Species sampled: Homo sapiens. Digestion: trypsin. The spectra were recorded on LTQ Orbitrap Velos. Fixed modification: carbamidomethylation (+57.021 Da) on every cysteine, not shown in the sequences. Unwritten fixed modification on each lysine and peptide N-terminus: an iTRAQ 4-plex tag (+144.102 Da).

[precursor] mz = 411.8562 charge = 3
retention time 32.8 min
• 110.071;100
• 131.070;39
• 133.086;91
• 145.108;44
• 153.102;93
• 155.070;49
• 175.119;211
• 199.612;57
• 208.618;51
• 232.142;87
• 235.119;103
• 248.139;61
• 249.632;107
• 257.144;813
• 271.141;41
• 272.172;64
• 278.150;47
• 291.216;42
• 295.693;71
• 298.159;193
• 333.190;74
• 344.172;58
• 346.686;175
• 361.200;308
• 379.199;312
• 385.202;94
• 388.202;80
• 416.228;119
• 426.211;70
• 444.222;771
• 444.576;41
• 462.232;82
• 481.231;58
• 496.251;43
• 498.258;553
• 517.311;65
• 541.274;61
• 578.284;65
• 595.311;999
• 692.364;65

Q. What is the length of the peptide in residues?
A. Residues: 8.

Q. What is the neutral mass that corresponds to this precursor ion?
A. The neutral mass is 1232.547 Da, from (m/z − 1.00728) × 3.

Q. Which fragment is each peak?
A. y1 175.119, y2 361.200, y3 498.258, y3 2+ 249.632, y4 595.311, y4 2+ 298.159, y5 692.364, y5 2+ 346.686, b1 232.142, y2-NH3 344.172, y3-NH3 481.231, y4-NH3 578.284, b3-H3PO4 444.222, b4-H3PO4 541.274, a2 333.190, parent-H3PO4 3+ 379.199, PH internal 235.119, immonium H 110.071, intact tag 145.108

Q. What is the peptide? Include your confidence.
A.
- SET(ph)PPHWR | 0.98

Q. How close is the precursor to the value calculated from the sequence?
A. The error is +0.5 ppm, given a calculated m/z of 411.8560.

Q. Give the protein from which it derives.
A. Peptidyl-prolyl cis-trans isomerase G (PPIG, Q13427), residues 356 to 363.